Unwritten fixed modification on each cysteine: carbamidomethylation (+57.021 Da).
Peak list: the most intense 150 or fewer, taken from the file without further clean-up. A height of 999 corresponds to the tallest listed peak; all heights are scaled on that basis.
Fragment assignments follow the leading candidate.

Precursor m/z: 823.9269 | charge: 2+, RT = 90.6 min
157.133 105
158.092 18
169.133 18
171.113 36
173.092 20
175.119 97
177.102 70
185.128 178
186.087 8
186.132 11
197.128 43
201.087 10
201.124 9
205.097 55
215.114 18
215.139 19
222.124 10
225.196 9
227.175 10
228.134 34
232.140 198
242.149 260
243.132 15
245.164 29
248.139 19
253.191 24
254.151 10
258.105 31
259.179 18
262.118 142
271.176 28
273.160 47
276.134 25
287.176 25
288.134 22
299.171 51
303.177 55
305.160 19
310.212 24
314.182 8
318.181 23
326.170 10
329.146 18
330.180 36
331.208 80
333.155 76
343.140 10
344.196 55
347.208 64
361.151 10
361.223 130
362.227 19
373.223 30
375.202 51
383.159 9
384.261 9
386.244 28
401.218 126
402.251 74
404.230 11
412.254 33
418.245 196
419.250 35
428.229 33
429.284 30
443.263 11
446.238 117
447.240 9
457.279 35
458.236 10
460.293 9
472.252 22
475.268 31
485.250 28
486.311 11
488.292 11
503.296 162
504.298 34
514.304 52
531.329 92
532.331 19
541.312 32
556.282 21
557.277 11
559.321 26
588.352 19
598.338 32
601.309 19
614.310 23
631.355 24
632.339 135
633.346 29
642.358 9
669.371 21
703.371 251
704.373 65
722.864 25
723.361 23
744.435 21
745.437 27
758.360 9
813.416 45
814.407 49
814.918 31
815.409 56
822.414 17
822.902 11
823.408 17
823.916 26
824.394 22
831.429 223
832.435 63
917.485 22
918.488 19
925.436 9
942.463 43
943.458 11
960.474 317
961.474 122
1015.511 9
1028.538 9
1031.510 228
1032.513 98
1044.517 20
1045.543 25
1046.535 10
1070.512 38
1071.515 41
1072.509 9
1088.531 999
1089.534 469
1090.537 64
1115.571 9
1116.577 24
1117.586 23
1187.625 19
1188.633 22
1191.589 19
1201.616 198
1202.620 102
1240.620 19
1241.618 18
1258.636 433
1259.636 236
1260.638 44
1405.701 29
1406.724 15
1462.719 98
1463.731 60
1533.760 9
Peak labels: 175.119: y1 | 232.140: y2 | 331.208: y3 | 503.296: y5 | 632.339: y6 | 703.371: y7 | 831.429: y8 | 960.474: y9 | 1031.510: y10 | 1088.531: y11 | 1201.616: y12 | 601.309: y12^2 | 1258.636: y13 | 1405.701: y14 | 1462.719: y15 | 1533.760: y16 | 185.128: b2 | 242.149: b3 | 446.238: b5 | 559.321: b6 | 1015.511: b11 | 158.092: y1-NH3 | 215.114: y2-NH3 | 314.182: y3-NH3 | 813.416: y8-H2O | 814.407: y8-NH3 | 942.463: y9-H2O | 1070.512: y11-H2O | 1240.620: y13-H2O | 722.864: y15-H2O^2 | 428.229: b5-H2O | 541.312: b6-H2O | 598.338: b7-H2O | 669.371: b8-H2O | 157.133: a2 | 418.245: a5 | 531.329: a6 | 815.409: prec-NH3^2 | 171.113: internal-GL | 173.092: internal-TA | 177.102: internal-GF-CO | 201.087: internal-AE | 205.097: internal-GF | 228.134: internal-GLG | 258.105: internal-EQ | 262.118: internal-GFG | 276.134: internal-AGF | 299.171: internal-GLGA | 318.181: internal-FGL | 329.146: internal-AEQ | 333.155: internal-AGFG | 375.202: internal-GFGL | 186.132: b2 M+1 | 419.250: a5 M+1 | 447.240: b5 M+1 | 504.298: y5 M+1 | 532.331: a6 M+1 | 633.346: y6 M+1 | 704.373: y7 M+1 | 723.361: y15-H2O^2 M+1 | 832.435: y8 M+1 | 961.474: y9 M+1 | 1032.513: y10 M+1 | 1071.515: y11-H2O M+1 | 1072.509: y11-H2O M+2 | 1089.534: y11 M+1 | 1090.537: y11 M+2 | 1202.620: y12 M+1 | 1241.618: y13-H2O M+1 | 1259.636: y13 M+1 | 1260.638: y13 M+2 | 1463.731: y15 M+1
Top hit: LAGFGLGAEQAETAVGR (99%)
Molecular formula: C71H115N21O24 | Monoisotopic mass: 1645.8424 Da | Mass error: -1.9 ppm | Bond coverage: 15 of 16 | Source protein: ABC transporter, ATP-binding protein (SPO2446, Q5LQP2) | Residues whose order the peaks leave open: T13-A14

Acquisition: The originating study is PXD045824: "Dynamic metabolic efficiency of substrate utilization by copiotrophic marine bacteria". The study covers Alteromonas macleodii and Ruegeria pomeroyi DSS-3. Sample details: strain: DSS-3; material: cells; medium: acetate. Digestion of the proteins employed trypsin. Tandem mass spectra were obtained on Orbitrap Fusion.